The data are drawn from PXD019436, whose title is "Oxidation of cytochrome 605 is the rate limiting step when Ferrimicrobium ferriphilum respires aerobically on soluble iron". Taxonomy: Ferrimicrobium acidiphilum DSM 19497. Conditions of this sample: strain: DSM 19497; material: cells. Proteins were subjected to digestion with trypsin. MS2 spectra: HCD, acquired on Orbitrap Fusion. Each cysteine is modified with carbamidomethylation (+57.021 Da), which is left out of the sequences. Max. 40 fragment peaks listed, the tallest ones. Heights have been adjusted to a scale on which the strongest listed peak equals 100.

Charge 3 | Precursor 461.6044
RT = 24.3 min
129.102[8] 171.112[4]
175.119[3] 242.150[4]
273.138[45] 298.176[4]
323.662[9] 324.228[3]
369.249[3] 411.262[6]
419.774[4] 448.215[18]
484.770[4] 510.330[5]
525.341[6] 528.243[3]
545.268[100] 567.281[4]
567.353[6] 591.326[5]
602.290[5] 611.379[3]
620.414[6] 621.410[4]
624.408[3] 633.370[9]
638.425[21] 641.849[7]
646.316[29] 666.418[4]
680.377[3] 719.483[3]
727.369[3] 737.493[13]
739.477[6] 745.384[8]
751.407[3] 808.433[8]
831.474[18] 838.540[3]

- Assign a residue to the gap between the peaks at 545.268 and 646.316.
  A residue mass of 101.048, that of threonine (T), matches the observed gap of 101.048.

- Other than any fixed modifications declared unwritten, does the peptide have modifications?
  No, there is none to report.

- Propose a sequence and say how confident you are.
  VKSPLLVTPGSER
Estimated probability: 0.99
Other candidates: none

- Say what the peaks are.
  175.119 y_1, 273.138 y_5++, 298.176 b_3-NH3, 323.662 y_6++, 324.228 internal PLL, 369.249 b_7++, 411.262 b_8-NH3++, 419.774 b_8++, 448.215 y_4, 525.341 b_5, 528.243 y_5-NH3, 545.268 y_5, 620.414 b_6-H2O, 633.370 y_12-H2O++, 638.425 b_6, 646.316 y_6, 719.483 b_7-H2O, 727.369 y_7-H2O, 737.493 b_7, 745.384 y_7, 838.540 b_8

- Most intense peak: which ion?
  Ion: y_5. m/z: 545.268. Corresponds to the last 5 residues (PGSER), charge 1+.

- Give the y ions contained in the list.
  y1, y4, y5, y6 and y7.

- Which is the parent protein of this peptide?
  aconitate hydratase (acoA3, A0A0D8FRU2), residues 388 to 400.